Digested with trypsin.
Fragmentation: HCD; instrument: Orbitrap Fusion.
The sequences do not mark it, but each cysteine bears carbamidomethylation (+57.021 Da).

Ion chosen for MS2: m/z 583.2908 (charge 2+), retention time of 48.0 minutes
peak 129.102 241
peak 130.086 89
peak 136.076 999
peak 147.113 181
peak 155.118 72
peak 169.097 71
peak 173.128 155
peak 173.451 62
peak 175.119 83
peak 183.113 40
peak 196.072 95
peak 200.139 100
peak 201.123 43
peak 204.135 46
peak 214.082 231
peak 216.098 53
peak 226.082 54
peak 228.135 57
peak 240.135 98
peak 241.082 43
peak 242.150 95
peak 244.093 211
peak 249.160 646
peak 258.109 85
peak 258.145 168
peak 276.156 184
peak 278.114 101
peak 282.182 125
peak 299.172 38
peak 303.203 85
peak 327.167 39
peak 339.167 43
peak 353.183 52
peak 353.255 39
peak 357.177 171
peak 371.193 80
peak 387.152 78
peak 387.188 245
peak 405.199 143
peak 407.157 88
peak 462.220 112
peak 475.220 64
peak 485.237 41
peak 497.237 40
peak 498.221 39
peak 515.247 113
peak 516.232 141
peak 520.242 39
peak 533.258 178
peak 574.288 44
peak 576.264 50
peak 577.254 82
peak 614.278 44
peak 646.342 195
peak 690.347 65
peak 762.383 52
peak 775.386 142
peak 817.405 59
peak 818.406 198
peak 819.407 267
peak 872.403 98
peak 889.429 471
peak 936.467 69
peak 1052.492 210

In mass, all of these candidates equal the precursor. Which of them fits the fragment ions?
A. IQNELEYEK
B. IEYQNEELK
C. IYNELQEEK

Selected: C, IYNELQEEK.

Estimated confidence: firm
Matched peaks: 147.113 = y1, 276.156 = y2, 405.199 = y3, 533.258 = y4, 646.342 = y5, 775.386 = y6, 889.429 = y7, 1052.492 = y8, 520.242 = b4, 129.102 = y1-H2O, 130.086 = y1-NH3, 258.145 = y2-H2O, 387.188 = y3-H2O, 515.247 = y4-H2O, 516.232 = y4-NH3, 249.160 = a2, 574.288 = parent-H2O 2+, 216.098 = internal NE-CO, 226.082 = internal NE-H2O, 242.150 = internal LQ, 244.093 = internal NE, 258.109 = internal QE, 278.114 = internal YN, 339.167 = internal NEL-H2O, 353.183 = internal ELQ-H2O, 357.177 = internal NEL, 371.193 = internal ELQ, 387.152 = internal QEE, 407.157 = internal YNE, 485.237 = internal NELQ, 136.076 = immonium Y